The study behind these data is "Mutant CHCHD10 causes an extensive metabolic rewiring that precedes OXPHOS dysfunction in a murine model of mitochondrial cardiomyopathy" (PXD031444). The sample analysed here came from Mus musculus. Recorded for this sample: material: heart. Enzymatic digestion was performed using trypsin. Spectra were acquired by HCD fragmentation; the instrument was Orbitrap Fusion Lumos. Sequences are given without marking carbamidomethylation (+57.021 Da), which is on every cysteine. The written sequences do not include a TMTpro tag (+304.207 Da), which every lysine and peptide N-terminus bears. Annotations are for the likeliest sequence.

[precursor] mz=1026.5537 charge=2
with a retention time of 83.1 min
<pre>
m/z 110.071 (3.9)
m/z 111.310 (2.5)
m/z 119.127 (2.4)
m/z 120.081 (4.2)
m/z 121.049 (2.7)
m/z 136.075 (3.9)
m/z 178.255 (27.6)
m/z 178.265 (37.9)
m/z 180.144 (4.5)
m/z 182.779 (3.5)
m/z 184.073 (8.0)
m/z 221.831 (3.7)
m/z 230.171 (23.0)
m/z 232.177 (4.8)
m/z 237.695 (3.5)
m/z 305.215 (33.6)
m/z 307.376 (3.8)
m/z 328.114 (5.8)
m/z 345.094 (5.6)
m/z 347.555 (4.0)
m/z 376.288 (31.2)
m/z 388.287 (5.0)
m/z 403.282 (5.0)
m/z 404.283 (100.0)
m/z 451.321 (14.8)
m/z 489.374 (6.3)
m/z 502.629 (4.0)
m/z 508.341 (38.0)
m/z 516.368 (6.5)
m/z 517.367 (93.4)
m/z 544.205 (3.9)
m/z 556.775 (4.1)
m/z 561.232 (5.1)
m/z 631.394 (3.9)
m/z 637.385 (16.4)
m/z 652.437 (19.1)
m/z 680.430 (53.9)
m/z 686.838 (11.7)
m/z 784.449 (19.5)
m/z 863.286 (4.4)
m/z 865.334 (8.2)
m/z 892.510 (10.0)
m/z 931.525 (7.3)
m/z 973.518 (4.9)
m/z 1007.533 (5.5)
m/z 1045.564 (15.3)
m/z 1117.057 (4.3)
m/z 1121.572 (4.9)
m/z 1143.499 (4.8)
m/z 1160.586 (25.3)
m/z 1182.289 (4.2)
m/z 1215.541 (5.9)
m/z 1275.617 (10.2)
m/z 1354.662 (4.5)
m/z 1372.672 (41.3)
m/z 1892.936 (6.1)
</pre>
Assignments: imm(F) = 120.081; imm(Y) = 136.075; tag ion = 305.215; internal PN(deam)D = 328.114; a1 = 376.288; b1 = 404.283; y1 = 451.321; a2 = 489.374; y2 = 508.341; b2 = 517.367; y3 = 637.385; a3 = 652.437; b3 = 680.430; y9^2+ = 686.838; y4 = 784.449; b5 = 892.510; y5 = 931.525; b6 = 1007.533; y6 = 1045.564; b7 = 1121.572; y7 = 1160.586; y8 = 1275.617; y9-H2O = 1354.662; y9 = 1372.672
Peptide call: VLYPN(deam)DNFFEGK - firm
Precursor mass error: +3.3 ppm; Explained intensity: 72%; Backbone bonds with an ion: 11 of 11; Precursor neutral mass: 2051.093 Da